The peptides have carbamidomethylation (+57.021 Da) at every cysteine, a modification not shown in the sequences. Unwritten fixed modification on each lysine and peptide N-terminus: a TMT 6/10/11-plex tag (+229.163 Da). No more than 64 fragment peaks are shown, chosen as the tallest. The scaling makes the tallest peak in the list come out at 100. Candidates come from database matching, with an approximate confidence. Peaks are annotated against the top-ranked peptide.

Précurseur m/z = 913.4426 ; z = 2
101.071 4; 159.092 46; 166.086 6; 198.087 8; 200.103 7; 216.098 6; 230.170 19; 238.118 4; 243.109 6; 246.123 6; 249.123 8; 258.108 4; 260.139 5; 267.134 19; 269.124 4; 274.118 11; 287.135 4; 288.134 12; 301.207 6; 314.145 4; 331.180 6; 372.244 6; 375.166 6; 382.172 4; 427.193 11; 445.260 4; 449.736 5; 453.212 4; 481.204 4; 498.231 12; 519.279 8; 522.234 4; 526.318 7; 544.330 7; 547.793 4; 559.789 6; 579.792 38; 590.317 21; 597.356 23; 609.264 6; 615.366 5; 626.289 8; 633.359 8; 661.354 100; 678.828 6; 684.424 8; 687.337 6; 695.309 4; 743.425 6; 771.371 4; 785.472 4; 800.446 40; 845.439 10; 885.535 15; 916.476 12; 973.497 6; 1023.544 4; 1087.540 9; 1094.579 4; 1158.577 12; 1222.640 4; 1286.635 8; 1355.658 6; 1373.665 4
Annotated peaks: [(166.09, "y1 +F"), (267.13, "y2 +T"), (453.21, "y3 +W"), (301.21, "b1 +A"), (372.24, "b2 +A"), (519.28, "b3 +M(ox)"), (590.32, "b4 +A"), (661.35, "b5 +A"), (845.44, "b7 +PS"), (916.48, "b8 +A"), (973.50, "b9 +G"), (1087.54, "b10 +N"), (1158.58, "b11 +A"), (1286.64, "b12 +Q"), (1373.67, "b13 +S"), (249.12, "y2-H2O"), (522.23, "y4-H2O"), (526.32, "b4-CH4SO"), (597.36, "b5-CH4SO"), (1023.54, "b10-CH4SO"), (1094.58, "b11-CH4SO"), (1222.64, "b12-CH4SO"), (1355.66, "b13-H2O"), (633.36, "a5"), (198.09, "internal QS-H2O"), (200.10, "internal AQ"), (216.10, "internal QS"), (243.11, "internal AGN"), (246.12, "internal SW-CO"), (260.14, "internal WT-CO"), (269.12, "internal AQS-H2O"), (274.12, "internal SW"), (287.14, "internal AQS"), (288.13, "internal WT"), (314.15, "internal NAQ"), (375.17, "internal SWT"), (427.19, "internal PSAGN"), (498.23, "internal PSAGNA"), (101.07, "immonium Q"), (159.09, "immonium W"), (230.17, "cleaved tag")]
Rank 1: AAM(ox)AAPSAGNAQSWTF
Probability: 99%
Precursor mass error: +2.1 ppm
Matched intensity: 70%
Observed mass: 1824.871 Da
Cleavage: one end was not made by the enzyme

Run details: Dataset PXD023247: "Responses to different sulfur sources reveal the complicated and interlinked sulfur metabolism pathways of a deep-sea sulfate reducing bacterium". Sample origin: Oceanidesulfovibrio marinus. The peptides result from digestion with trypsin. Peptides were fragmented with HCD and the spectra were recorded on Q Exactive Plus.